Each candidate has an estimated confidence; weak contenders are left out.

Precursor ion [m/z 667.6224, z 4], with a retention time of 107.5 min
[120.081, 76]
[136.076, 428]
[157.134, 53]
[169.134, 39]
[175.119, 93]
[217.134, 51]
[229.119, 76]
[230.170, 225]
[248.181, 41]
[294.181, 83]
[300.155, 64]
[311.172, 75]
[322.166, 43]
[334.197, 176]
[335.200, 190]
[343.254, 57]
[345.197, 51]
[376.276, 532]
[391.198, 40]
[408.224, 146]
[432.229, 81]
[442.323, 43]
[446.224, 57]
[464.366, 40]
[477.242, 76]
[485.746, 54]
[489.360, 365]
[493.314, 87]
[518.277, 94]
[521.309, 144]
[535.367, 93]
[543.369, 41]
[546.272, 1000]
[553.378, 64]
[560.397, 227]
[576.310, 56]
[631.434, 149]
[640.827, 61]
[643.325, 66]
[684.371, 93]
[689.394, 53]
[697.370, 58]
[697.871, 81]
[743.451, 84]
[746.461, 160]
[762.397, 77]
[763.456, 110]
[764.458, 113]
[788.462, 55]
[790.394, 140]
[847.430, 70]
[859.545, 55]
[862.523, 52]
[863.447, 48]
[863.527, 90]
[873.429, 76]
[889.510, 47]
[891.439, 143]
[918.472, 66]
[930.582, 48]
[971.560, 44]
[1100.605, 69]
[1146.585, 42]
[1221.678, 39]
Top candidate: [TMT6plex]-DSNPFTPPVNLYYALDAALK[TMT6plex] - probable
Modifications: a TMT 6/10/11-plex tag on the N-terminus and a TMT 6/10/11-plex tag on K20; Calculated monoisotopic mass: 2666.4361 Da; Explained intensity: 66%; Cleavages seen: 13 of 19; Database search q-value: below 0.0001; Source protein: Serine--glyoxylate transaminase (Synpcc7942_0191, Q31RU6); Position in protein: 236-255; Species: Synechococcus elongatus
Fragment assignments: 546.272 b(3); 376.276 y(1); 136.076 Imm-Y; 489.360 y(2); 560.397 y(3); 230.170 tag ion; 746.461 y(5); 631.434 y(4); 408.224 int(PPVN); 521.309 int(PPVNL); 891.439 b(6); 790.394 b(5); 518.277 a(3); 684.371 int(PPVNLY); 294.181 int(PPV); 432.229 b(2); 762.397 a(5); 229.119 int(LD); 873.429 b(6)-18; 120.081 Imm-F; 311.172 int(PVN); 643.325 b(4); 300.155 int(ALD); 859.545 y(6); 345.197 b(1); 863.447 a(6); 930.582 y(7); 543.369 y(3)-17; 391.198 int(NLY)

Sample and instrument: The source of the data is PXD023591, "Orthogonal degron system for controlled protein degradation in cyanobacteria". Sample: Synechococcus elongatus PCC 7942 = FACHB-805. Conditions of this sample: strain: PCC 7942; method: TMT labelling, nanoLC-MS/MS Q Exactive HF-X, HCD DDA; mixed conditions: uninduced, 2 h induced, 4 h induced degron system (3 replicates each). For digestion, trypsin was used.